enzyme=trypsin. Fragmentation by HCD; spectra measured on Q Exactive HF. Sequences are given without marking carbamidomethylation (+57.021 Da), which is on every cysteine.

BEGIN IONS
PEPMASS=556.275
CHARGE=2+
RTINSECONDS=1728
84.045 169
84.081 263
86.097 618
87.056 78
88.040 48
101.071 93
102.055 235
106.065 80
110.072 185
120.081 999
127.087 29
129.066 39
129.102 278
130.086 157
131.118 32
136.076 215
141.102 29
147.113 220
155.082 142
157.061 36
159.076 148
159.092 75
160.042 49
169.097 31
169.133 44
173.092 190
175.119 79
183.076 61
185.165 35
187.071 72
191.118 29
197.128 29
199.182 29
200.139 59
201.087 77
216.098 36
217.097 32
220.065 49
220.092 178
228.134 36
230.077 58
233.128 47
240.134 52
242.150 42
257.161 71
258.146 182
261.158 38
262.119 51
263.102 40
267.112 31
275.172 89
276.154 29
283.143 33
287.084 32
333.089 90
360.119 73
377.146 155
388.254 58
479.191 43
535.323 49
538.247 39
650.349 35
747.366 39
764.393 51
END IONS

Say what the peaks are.
ion	m/z
y1+	147.113
y2+	275.172
y3+	388.254
y4+	535.323
y5+	650.349
y6+	764.393
b2+	201.087
y1-H2O+	129.102
y1-NH3+	130.086
y2-H2O+	257.161
y2-NH3+	258.146
y6-NH3+	747.366
b2-H2O+	183.076
a1+	102.055
a2+	173.092
int. ND	230.077
int. LQ	242.150
int. FL	261.158
int. FN	262.119
int. DF	263.102
int. FND	377.146
imm E-H2O	84.045
imm K-NH3	84.081
imm L/I	86.097
imm N	87.056
imm D	88.040
imm Q	101.071
imm F	120.081

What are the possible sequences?
EAFNDFLQK
Certainty: 99%

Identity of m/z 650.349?
The peak at m/z 650.349 is the ion y5+, which here means the last 5 residues (DFLQK), charge 1+.

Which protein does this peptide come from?
Uncharacterized protein (PF3D7_0520800, A0A5K1K8L5), residues 360 to 368.

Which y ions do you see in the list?
y1, y2, y3, y4, y5 and y6.